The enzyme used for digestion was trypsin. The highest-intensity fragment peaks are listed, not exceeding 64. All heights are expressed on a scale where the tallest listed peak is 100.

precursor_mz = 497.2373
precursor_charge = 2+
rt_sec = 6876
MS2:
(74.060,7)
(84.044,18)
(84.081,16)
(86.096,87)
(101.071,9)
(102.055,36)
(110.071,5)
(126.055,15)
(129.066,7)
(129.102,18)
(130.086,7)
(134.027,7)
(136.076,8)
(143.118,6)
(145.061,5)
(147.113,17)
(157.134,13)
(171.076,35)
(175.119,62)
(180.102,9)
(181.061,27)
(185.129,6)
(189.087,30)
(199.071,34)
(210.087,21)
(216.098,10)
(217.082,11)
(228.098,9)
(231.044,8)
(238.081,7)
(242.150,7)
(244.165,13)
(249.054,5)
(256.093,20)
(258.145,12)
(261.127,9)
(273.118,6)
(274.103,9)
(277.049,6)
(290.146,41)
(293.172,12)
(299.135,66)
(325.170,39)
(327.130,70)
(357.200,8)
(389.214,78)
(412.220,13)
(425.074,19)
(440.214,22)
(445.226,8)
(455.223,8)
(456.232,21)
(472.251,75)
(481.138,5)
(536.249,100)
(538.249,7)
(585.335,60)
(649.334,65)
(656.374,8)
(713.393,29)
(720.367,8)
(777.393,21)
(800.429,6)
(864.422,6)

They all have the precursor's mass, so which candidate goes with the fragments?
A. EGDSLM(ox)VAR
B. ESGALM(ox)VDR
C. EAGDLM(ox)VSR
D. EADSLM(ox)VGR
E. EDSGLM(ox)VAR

B, namely ESGALM(ox)VDR. In terms of matched b and y ions, the counts are 2 for A, 11 for B, 2 for C, 2 for D and 2 for E.

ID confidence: 0.99
Interpreted peaks:
- 536.249: y4+
- 86.096: imm L/I
- 389.214: y3+
- 472.251: y4-CH4SO+
- 327.130: b4-H2O+
- 649.334: y5+
- 175.119: y1+
- 585.335: y5-CH4SO+
- 290.146: y2+
- 325.170: y5++
- 102.055: a1+
- 199.071: b2-H2O+
- 189.087: a2+
- 713.393: y7-CH4SO+
- 440.214: b5-H2O+
- 777.393: y7+
- 256.093: b3-H2O+
- 84.044: imm E-H2O
- 157.134: int(AL-CO)
- 293.172: y5-CH4SO++
- 217.082: b2+
- 216.098: int(SGA)
- 274.103: b3+
- 261.127: int(LM(ox))
- 101.071: int(GA-CO)
- 656.374: y6-CH4SO+
- 720.367: y6+
- 129.066: int(GA)
- 242.150: int(GAL)
- 864.422: y8+
- 800.429: y8-CH4SO+
- 185.129: int(AL)
- 273.118: y2-NH3+
- 145.061: int(SG)